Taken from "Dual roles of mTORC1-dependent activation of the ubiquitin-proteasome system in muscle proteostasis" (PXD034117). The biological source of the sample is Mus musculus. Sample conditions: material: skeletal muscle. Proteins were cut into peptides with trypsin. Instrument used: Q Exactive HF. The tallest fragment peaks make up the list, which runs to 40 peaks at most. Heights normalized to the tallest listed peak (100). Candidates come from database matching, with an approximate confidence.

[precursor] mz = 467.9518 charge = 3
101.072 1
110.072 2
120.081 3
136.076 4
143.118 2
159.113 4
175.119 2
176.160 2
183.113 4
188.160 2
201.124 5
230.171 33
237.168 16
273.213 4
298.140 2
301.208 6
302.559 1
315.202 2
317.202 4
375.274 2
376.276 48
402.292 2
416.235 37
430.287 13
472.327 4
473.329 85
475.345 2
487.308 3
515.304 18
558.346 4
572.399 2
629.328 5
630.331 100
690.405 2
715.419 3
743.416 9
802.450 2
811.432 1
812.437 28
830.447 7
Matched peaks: y1 (376.276), y2 (473.329), y2^2+ (237.168), y3 (572.399), b1 (301.208), b2 (416.235), b3 (515.304), b4 (630.331), b5 (743.416), b6 (830.447), b6-18 (812.437), a1 (273.213), a3 (487.308), a5 (715.419), a6 (802.450), int IS-18 (183.113), int IS (201.124), whole tag (230.171)
Likeliest peptide: [+229.1629]-ADVDISVPK[+229.1629] (confident)
Elemental formula: C57[13C]8H110N12[15N]2O19
Theoretical neutral mass: 1400.8281 Da
Precursor mass error: +3.9 ppm
Share of listed intensity explained: 86%
Cleavages seen: 8 of 8
Protein: AHNAK nucleoprotein (Ahnak, E9Q616)
Protein positions: 1024-1032
Protein's organism: Mus musculus
Measured neutral mass: 1400.834 Da
Order not shown by the fragments: none